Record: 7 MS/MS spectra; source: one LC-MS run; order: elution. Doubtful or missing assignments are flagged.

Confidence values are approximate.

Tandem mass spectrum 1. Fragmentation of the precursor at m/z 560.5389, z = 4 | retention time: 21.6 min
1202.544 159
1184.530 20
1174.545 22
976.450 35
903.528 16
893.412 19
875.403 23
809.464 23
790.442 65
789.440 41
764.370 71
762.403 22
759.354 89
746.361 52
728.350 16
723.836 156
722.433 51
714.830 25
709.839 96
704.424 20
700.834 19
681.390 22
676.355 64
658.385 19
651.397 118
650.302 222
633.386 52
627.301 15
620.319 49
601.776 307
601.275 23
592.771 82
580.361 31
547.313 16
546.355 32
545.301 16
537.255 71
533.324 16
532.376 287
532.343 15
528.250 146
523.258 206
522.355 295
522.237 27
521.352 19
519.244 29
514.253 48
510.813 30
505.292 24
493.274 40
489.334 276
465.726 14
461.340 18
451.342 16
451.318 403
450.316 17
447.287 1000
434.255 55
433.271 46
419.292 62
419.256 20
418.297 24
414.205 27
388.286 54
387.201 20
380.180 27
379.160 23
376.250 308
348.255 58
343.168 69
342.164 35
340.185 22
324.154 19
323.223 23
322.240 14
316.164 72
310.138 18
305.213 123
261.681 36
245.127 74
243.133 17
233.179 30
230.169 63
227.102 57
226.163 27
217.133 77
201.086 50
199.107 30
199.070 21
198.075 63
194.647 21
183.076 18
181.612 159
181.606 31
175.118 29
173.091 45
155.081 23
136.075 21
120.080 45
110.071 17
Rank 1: [TMTpro]-EADGSET[Dehydrated]PEPFAAEAK[TMTpro] (moderate)
Precursor neutral mass: 2238.126 Da
Labelled peaks:
F immonium	120.080
y(1)^2	226.163
y(2)^2	261.681
tag ion	305.213
ET[Dehydrated]P internal	310.138
PFA internal	316.164
PEP internal	324.154
PFAA internal	387.201
b(1)	434.255
y(1)	451.318
b(2)	505.292
y(2)	522.355
b(3)	620.319
y(3)-H2O	633.386
y(3)	651.397
y(4)-H2O	704.424
y(4)	722.433
b(5)-H2O	746.361
b(5)	764.370
b(6)-H2O	875.403
b(6)	893.412
b(7)	976.450
a(9)	1174.545
b(9)-H2O	1184.530
b(9)	1202.544

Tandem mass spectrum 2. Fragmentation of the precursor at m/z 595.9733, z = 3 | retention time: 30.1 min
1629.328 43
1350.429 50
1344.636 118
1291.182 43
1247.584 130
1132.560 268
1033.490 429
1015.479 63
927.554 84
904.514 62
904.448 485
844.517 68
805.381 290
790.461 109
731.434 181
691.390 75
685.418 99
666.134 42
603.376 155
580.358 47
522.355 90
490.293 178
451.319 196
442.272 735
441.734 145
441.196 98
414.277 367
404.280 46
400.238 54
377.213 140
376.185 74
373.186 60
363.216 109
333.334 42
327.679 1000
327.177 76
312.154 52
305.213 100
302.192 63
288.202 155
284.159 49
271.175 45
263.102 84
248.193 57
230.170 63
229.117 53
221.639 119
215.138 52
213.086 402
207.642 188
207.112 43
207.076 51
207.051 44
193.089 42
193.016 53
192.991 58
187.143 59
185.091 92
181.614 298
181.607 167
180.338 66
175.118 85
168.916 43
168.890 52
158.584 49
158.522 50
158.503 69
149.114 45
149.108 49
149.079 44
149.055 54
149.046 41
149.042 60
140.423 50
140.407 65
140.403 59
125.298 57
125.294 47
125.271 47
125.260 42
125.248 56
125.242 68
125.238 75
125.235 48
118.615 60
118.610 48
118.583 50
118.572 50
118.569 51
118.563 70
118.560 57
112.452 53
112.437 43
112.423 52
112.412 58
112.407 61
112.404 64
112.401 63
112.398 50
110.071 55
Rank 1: [TMTpro]-HPDVEVDGFS[Dehydrated]ELR (very low); alternatively [TMTpro]-HPDVEVD[Dehydrated]GFSELR (very low); alternatively [TMTpro]-HPDVEVDGFSE[Dehydrated]LR (very low)
Localization is not certain.
Protein's organism: Homo sapiens
Precursor neutral mass: 1784.898 Da
Labelled peaks, assuming the first:
H immonium	110.071
y(1)	175.118
PD-CO internal	185.091
PD internal	213.086
b(1)^2	221.639
VE internal	229.117
y(2)-NH3	271.175
y(2)	288.202
tag ion	305.213
PDV internal	312.154
b(3)^2	327.679
b(4)^2	377.213
a(1)	414.277
PDVE internal	441.196
b(5)^2	441.734
b(1)	442.272
y(7)	805.381
y(8)	904.448
y(9)-H2O	1015.479
y(9)	1033.490
y(10)	1132.560
y(11)	1247.584
y(12)	1344.636

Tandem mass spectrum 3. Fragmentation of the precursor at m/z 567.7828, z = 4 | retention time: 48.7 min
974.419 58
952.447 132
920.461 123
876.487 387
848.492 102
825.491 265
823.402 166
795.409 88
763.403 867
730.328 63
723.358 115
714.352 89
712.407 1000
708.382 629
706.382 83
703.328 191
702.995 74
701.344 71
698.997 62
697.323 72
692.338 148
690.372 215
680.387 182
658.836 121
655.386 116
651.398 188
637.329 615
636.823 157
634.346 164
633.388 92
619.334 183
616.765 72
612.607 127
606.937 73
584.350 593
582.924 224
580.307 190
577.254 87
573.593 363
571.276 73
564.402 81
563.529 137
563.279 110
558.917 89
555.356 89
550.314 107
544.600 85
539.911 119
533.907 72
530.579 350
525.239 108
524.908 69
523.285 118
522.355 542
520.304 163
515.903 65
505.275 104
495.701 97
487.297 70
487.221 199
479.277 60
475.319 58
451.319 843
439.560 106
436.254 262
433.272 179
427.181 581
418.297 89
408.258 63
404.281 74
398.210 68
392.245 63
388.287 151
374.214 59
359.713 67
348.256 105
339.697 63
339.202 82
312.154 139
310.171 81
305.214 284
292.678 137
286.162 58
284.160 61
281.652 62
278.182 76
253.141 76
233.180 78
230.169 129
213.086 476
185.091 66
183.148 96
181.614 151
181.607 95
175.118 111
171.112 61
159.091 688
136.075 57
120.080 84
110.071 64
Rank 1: [TMTpro]-MSGGWELELNGTEAK[TMTpro] and a calcium ion in place of two protons (+37.947 Da), position not fixed by the fragments (high)
Protein's organism: Homo sapiens
Precursor neutral mass: 2267.102 Da
Labelled peaks:
W immonium	159.091
tag ion	305.214
a(1)	408.258
b(1)	436.254
y(1)	451.319
b(2)-H2O	505.275
y(2)	522.355
b(2)	523.285
p-H2O^4	563.279
p-NH3^4	563.529
b(3)	580.307
y(3)-H2O	633.388
b(4)	637.329
y(3)	651.398
y(9)^2	658.836
y(10)-H2O^2	714.352
y(10)^2	723.358
a(5)	795.409
b(5)	823.402
b(6)	952.447

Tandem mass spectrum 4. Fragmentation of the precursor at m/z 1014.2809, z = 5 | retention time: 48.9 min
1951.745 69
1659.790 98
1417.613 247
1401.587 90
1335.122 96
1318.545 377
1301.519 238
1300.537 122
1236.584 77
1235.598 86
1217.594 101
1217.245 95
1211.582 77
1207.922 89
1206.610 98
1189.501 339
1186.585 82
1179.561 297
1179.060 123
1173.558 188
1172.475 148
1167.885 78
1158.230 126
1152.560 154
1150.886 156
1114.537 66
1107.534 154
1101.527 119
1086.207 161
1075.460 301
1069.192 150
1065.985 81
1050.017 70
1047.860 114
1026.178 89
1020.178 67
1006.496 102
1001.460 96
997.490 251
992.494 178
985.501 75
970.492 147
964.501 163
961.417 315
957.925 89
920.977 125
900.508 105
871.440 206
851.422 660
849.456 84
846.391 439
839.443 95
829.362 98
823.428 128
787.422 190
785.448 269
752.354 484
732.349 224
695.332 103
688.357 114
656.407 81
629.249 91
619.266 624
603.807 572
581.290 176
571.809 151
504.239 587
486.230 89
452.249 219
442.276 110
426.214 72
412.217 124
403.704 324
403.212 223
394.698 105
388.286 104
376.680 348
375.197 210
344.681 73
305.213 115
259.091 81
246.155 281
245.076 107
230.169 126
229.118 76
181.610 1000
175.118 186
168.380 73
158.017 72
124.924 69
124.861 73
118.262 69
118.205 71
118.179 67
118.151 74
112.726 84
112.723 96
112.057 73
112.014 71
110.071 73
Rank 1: [TMTpro]-M[Oxidation]ENGVLGNALEGVHVEEEEGEK[TMTpro]TEDESLVENNDNIDEEAR picked at isotope +1 (very high)
Elemental formula: C196[13C]14H335N53[15N]4O85S
Calculated mass: 5065.3715 Da
Protein's organism: Homo sapiens
Precursor neutral mass: 5066.368 Da (M+1 peak)
Labelled peaks:
H immonium	110.071
y(1)	175.118
VE internal	229.118
ED internal	245.076
y(2)	246.155
EE internal	259.091
tag ion	305.213
y(3)	375.197
b(1)	452.249
y(4)-H2O	486.230
y(4)	504.239
b(2)	581.290
y(5)	619.266
b(4)-CH4SO	688.357
b(3)	695.332
y(6)	732.349
b(4)	752.354
b(5)-CH4SO	787.422
a(5)	823.428
y(7)-NH3	829.362
y(7)	846.391
b(5)	851.422
b(14)^2	871.440
b(6)-CH4SO	900.508
b(15)^2	920.977
y(8)	961.417
b(6)	964.501
b(16)^2	985.501
b(22)^3	992.494
b(23)^3	1026.178
b(17)^2	1050.017
b(24)^3	1069.192
y(9)	1075.460
b(25)^3	1107.534
b(18)^2	1114.537
y(10)-NH3	1172.475
b(19)^2	1179.060
b(27)^3	1179.561
y(10)	1189.501
b(9)	1206.610
b(28)^3	1217.245
y(11)-H2O	1300.537
y(11)-NH3	1301.519
y(11)	1318.545
y(12)	1417.613

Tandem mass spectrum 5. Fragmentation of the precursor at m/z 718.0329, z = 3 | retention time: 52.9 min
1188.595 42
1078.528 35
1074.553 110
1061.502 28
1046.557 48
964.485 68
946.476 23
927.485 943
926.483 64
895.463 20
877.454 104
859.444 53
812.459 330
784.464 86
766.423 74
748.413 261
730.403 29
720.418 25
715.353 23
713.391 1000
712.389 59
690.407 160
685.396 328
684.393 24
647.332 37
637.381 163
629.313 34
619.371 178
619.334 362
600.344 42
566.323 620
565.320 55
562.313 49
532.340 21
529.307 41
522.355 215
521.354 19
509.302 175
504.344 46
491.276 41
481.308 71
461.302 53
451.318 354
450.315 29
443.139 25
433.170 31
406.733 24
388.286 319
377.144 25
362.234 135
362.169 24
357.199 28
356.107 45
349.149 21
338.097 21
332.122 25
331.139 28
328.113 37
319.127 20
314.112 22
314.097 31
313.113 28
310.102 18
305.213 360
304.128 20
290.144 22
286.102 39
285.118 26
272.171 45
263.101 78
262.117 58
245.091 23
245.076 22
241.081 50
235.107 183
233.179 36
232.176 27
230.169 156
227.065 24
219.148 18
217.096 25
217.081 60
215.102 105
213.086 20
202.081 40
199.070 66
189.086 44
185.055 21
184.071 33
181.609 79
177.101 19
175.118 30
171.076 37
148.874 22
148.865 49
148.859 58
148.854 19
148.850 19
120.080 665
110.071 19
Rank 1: no confident match
Precursor neutral mass: 2151.077 Da

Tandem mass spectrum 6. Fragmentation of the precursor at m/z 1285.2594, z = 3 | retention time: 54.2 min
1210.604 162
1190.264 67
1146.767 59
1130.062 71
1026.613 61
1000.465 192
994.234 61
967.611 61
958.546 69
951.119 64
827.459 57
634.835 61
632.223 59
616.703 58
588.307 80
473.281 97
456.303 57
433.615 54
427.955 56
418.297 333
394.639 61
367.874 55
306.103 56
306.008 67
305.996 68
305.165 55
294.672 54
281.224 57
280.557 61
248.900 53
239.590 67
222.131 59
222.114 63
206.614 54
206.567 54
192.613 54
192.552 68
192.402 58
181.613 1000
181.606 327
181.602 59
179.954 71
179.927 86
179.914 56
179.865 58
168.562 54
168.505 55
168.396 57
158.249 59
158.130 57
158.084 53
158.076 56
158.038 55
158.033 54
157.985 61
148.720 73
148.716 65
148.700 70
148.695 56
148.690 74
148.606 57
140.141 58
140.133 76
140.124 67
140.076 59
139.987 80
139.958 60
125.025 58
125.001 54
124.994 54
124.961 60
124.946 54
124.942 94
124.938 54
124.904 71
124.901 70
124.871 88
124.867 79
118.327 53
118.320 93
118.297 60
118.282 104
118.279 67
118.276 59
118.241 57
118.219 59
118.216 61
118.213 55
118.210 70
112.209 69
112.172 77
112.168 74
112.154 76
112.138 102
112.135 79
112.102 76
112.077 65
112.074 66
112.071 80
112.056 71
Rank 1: [TMTpro]-IPQDSIAEIYN[Deamidated]QC[Carbamidomethyl]EEQGM[Oxidation]ESPLPAEDDNAIR (very low); alternatively [TMTpro]-IPQDSIAEIYNQ[Deamidated]C[Carbamidomethyl]EEQGM[Oxidation]ESPLPAEDDNAIR (very low); alternatively [TMTpro]-IPQDSIAEIYNQC[Carbamidomethyl]EEQ[Deamidated]GM[Oxidation]ESPLPAEDDNAIR (very low); alternatively [TMTpro]-IPQDSIAEIYNQC[Carbamidomethyl]EEQGM[Oxidation]ESPLPAEDDNAIR picked at isotope +1 (very low)
The 1 Da shift has two readings: isotope or deamidation.
Precursor neutral mass: 3852.756 Da
Labelled peaks, assuming the first:
b(1)	418.297
y(4)	473.281
y(5)	588.307
b(5)-H2O	827.459
b(6)	958.546
y(9)	1000.465
y(11)	1210.604

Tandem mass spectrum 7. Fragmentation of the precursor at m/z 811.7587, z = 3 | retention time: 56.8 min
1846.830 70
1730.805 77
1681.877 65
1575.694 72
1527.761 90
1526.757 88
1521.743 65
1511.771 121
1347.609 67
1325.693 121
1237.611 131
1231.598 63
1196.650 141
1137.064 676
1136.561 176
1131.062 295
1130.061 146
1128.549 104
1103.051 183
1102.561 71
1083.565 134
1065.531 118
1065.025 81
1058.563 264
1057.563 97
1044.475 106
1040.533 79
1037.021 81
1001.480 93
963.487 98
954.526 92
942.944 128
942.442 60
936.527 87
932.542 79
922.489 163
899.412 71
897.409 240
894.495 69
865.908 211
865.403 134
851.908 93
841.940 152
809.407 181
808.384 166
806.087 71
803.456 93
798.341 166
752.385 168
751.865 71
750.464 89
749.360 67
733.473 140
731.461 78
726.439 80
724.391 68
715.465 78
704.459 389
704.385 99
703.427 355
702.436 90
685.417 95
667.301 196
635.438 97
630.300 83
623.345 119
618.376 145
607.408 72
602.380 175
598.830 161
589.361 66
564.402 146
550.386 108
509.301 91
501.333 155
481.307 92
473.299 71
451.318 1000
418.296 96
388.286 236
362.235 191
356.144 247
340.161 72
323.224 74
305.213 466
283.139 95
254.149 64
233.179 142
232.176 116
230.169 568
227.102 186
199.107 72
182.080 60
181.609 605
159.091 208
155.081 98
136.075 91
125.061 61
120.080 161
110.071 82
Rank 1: [TMTpro]-GFNEGLWEIENNPGVK[TMTpro] and a sodium ion in place of a proton (+21.982 Da), position not fixed by the fragments (high)
Protein's organism: Homo sapiens
Precursor neutral mass: 2432.254 Da
Labelled peaks:
F immonium	120.080
W immonium	159.091
PGV internal	254.149
tag ion	305.213
b(1)	362.235
y(1)	451.318
a(2)	481.307
b(2)	509.301
y(2)	550.386
y(8)^2	598.830
y(3)	607.408
b(3)	623.345
y(4)	704.459
a(4)	724.391
b(4)	752.385
p-NH3^3	806.087
b(5)	809.407
a(6)	894.495
b(6)	922.489
y(6)	932.542
y(7)	1083.565
y(8)	1196.650
b(8)	1237.611
y(9)	1325.693
y(10)	1511.771
y(12)	1681.877

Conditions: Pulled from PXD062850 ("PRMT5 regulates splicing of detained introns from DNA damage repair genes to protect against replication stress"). This sample is of Homo sapiens origin. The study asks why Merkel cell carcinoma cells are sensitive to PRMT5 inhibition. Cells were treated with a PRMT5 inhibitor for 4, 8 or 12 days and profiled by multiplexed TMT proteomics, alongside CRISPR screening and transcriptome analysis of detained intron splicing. Urea lysis, reduction and alkylation, chloroform-methanol precipitation, LysC/trypsin digestion, TMT labelling, basic pH reversed-phase fractionation (96 concatenated to 24, 12 analysed), LC-MS/MS on Orbitrap Eclipse. Conditions of this sample: material: Merkel cell carcinoma cells. Proteins were cut into peptides with trypsin. The instrument in this experiment was Orbitrap Eclipse; ions were fragmented by HCD.